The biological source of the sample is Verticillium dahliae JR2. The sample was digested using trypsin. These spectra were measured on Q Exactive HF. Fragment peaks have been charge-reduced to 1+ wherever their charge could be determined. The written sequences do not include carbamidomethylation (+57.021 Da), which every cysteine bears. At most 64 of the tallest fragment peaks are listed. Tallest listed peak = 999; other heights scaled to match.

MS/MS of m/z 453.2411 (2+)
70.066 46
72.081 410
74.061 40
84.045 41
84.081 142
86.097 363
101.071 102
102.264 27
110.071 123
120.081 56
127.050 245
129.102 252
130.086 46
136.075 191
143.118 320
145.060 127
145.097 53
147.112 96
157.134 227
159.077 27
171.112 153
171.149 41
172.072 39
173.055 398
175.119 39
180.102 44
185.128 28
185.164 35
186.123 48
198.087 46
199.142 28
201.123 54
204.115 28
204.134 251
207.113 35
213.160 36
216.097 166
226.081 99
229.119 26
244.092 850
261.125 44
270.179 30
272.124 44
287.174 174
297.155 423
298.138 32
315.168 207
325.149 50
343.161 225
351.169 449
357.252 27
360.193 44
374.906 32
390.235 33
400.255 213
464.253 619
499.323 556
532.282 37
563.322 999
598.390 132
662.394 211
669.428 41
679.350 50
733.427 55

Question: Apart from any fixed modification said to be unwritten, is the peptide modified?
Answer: The answer is yes: oxidation on M7.

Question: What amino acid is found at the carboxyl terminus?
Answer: The residue is lysine (K).

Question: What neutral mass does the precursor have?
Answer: First m/z − 1.00728, then × 2: 904.468 Da.

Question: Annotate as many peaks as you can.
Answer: 147.112 y1+ +K | 204.134 y2+ +G | 351.169 y3+ +M(+15.99) | 464.253 y4+ +L | 563.322 y5+ +V | 662.394 y6+ +V | 733.427 y7+ +A | 173.055 b2+ +GD | 244.092 b3+ +A | 343.161 b4+ +V | 129.102 y1-H2O+ | 130.086 y1-NH3+ | 186.123 y2-H2O+ | 287.174 y3-CH4SO+ | 400.255 y4-CH4SO+ | 499.323 y5-CH4SO+ | 598.390 y6-CH4SO+ | 669.428 y7-CH4SO+ | 226.081 b3-H2O+ | 325.149 b4-H2O+ | 145.060 a2+ | 216.097 a3+ | 315.168 a4+ | 143.118 int(AV-CO) | 171.112 int(AV) | 171.149 int(VV-CO) | 185.164 int(VL-CO) | 199.142 int(VV) | 213.160 int(VL) | 261.125 int(LM(+15.99)) | 270.179 int(AVV) | 360.193 int(VLM(+15.99)) | 72.081 Imm-V | 84.081 Imm-K-NH3 | 86.097 Imm-L/I

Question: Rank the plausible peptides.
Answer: GDAVVLM(+15.99)GK
Probability correct: 0.99